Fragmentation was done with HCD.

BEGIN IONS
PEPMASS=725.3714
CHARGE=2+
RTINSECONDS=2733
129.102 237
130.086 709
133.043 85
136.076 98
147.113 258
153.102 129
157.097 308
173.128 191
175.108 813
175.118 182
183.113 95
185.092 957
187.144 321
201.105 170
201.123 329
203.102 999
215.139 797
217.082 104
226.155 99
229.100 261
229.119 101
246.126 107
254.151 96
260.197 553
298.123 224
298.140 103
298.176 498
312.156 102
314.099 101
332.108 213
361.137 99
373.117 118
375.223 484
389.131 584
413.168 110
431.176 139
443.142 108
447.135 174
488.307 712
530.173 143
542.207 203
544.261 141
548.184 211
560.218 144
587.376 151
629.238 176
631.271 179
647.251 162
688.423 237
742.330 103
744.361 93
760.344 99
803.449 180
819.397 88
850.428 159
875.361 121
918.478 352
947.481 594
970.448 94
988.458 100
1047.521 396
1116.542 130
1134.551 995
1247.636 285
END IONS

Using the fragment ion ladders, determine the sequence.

Precursor: m/z 725.3714; charge: 2+; neutral mass: 1448.728 Da.

y series, read from the C-terminus, beginning at water plus a proton (19.018):
y1 147.113: +128.095 = K
y2 260.197: +113.084 = L/I
y3 375.223: +115.026 = D
y4 488.307: +113.084 = L/I
y5 587.376: +99.069 = V
y6 688.423: +101.047 = T
y7 803.449: +115.026 = D
y8 918.478: +115.029 = D
y9 1047.521: +129.043 = E
y10 1134.551: +87.030 = S
y11 1247.636: +113.085 = L/I
Last y ion to MH+: 202.10 = tentatively T + T

Putting the steps together: <202.10>LSEDDTVLDLK. This is not a full sequence. Mass does not tell L from I, so L stands for either.

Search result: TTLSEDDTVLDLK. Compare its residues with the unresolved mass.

TT weighs 202.095, for the gap of 202.10.
The whole peptide comes to 1448.725 Da, against 1448.728 measured.

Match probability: 99%
Ions assigned:
129.102	y_1-H2O
130.086	y_1-NH3
147.113	y_1
173.128	int LS-CO
175.108	a_2
183.113	int LS-H2O
185.092	b_2-H2O
187.144	int TL-CO
201.123	int LS
203.102	b_2
215.139	int TL
217.082	int SE
229.119	int LD
260.197	y_2
298.176	b_3-H2O
314.099	int SED-H2O
332.108	int SED
375.223	y_3
431.176	int DDTV
447.135	int SEDD
488.307	y_4
587.376	y_5
688.423	y_6
803.449	y_7
918.478	y_8
1047.521	y_9
1116.542	y_10-H2O
1134.551	y_10
1247.636	y_11